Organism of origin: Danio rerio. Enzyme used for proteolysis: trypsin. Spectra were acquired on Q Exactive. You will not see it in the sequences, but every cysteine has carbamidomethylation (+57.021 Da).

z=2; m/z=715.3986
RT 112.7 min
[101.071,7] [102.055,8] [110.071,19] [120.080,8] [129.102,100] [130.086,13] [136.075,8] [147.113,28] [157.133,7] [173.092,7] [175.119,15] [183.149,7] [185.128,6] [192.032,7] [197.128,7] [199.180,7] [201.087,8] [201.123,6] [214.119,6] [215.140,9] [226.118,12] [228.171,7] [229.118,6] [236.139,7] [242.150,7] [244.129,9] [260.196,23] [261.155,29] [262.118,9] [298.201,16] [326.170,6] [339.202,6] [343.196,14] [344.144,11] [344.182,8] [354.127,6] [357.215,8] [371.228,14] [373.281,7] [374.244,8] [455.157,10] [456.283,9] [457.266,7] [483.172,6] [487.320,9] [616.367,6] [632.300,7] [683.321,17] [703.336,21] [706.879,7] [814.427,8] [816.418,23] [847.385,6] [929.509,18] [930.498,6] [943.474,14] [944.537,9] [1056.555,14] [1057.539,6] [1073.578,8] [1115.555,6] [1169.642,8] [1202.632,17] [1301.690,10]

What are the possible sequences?
KVEETQVELLNK, probability 0.99

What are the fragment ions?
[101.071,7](immonium Q) [102.055,8](immonium E) [110.071,19](unassigned) [120.080,8](unassigned) [129.102,100](y1-18) [130.086,13](y1-17) [136.075,8](unassigned) [147.113,28](y1) [157.133,7](unassigned) [173.092,7](unassigned) [175.119,15](unassigned) [183.149,7](unassigned) [185.128,6](unassigned) [192.032,7](unassigned) [197.128,7](unassigned) [199.180,7](unassigned) [201.087,8](unassigned) [201.123,6](unassigned) [214.119,6](unassigned) [215.140,9](unassigned) [226.118,12](unassigned) [228.171,7](b2) [229.118,6](unassigned) [236.139,7](unassigned) [242.150,7](unassigned) [244.129,9](y2-17) [260.196,23](unassigned) [261.155,29](y2) [262.118,9](unassigned) [298.201,16](unassigned) [326.170,6](unassigned) [339.202,6](b3-18) [343.196,14](unassigned) [344.144,11](unassigned) [344.182,8](unassigned) [354.127,6](unassigned) [357.215,8](b3) [371.228,14](unassigned) [373.281,7](unassigned) [374.244,8](y3) [455.157,10](unassigned) [456.283,9](unassigned) [457.266,7](unassigned) [483.172,6](unassigned) [487.320,9](y4) [616.367,6](y5) [632.300,7](unassigned) [683.321,17](unassigned) [703.336,21](unassigned) [706.879,7](parent-17(2+)) [814.427,8](b7) [816.418,23](unassigned) [847.385,6](unassigned) [929.509,18](unassigned) [930.498,6](unassigned) [943.474,14](b8) [944.537,9](y8) [1056.555,14](b9) [1057.539,6](unassigned) [1073.578,8](y9) [1115.555,6](unassigned) [1169.642,8](b10) [1202.632,17](y10) [1301.690,10](y11)

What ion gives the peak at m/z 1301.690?
The identity of the m/z 1301.690 peak is y11: the last 11 residues (VEETQVELLNK), charge 1+.

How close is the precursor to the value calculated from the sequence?
Error +0.2 ppm vs. calculated m/z 715.3985.

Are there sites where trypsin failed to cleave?
1, located after K1.